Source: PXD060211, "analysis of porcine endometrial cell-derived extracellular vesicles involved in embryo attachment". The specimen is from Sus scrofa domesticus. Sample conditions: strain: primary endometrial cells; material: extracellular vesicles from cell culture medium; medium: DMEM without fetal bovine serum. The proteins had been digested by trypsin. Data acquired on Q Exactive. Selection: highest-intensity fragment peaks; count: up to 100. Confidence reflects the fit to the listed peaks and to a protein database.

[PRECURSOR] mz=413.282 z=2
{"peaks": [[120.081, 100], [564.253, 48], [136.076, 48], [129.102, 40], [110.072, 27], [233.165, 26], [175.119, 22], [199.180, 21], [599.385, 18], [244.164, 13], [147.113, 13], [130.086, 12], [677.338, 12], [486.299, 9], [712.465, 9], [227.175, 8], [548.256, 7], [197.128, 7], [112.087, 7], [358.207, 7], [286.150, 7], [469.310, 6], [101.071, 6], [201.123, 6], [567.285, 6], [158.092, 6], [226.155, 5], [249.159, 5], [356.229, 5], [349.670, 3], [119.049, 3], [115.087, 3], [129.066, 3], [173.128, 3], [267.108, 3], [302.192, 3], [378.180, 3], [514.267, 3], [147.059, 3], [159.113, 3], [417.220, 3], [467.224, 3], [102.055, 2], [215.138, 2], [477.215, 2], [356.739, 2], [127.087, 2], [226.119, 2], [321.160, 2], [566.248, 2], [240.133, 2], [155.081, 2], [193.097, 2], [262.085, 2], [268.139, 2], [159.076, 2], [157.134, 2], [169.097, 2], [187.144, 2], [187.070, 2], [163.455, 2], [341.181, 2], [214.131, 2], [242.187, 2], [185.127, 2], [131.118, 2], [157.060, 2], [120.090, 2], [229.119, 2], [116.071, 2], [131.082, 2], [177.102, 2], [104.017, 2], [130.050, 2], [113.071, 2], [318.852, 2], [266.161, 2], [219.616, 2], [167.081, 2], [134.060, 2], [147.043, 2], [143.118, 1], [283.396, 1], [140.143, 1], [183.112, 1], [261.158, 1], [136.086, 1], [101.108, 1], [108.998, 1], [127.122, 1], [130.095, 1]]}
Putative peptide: ILIKNPK 99%
Formula: C39H72N10O9
Calculated mass: 824.5484 Da
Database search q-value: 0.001
Measured neutral mass: 824.549 Da
Annotation:
- imm K, 101.11
- y1-H2O, 129.10
- y1-NH3, 130.09
- y1, 147.11
- a2, 199.18
- y2-H2O, 226.16
- b2, 227.18
- y2, 244.16
- y3-NH3, 341.18
- y6^2, 356.74
- y3, 358.21
- y4, 486.30
- y5, 599.39
- y6, 712.47